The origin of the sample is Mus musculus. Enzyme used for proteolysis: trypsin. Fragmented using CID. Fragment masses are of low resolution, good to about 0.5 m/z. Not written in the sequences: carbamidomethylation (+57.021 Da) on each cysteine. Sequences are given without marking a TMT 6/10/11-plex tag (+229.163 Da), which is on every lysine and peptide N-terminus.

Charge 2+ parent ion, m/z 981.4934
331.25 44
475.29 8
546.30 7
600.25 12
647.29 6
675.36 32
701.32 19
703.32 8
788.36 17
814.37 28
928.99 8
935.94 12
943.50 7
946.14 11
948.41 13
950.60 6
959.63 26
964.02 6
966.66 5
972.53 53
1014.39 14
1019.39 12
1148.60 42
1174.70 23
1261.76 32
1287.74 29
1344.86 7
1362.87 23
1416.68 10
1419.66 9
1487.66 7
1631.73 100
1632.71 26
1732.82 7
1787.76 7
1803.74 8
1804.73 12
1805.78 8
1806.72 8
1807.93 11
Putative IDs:
- TGSAELCAEITGPDGVR (prob. 0.99)
Mods: only the fixed ones
Molecular formula: C78[13C]4H137N22[15N]O30S
Precursor mass error: -0.2 ppm
Cleavages seen: 12 of 16
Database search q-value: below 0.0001
Precursor neutral mass: 1960.972 Da
Order taken from the database: G2-S3, P13-V16
Assignments: y3 or b1 (331.25) | b3 (475.29) | b4 (546.30) | y6 (600.25) | a5 (647.29) | b5 (675.36) | y7 (701.32) | b6 (788.36) | y8 (814.37) | y9 (943.50) | b7 (948.41) | p-H2O++ (972.53) | y10 (1014.39) | b8 (1019.39) | b9 (1148.60) | y11 (1174.70) | b10 (1261.76) | y12 (1287.74) | y13 (1416.68) | b12 (1419.66) | y14 (1487.66) | y16 (1631.73) | y16 M+1 (1632.71) | b16 (1787.76)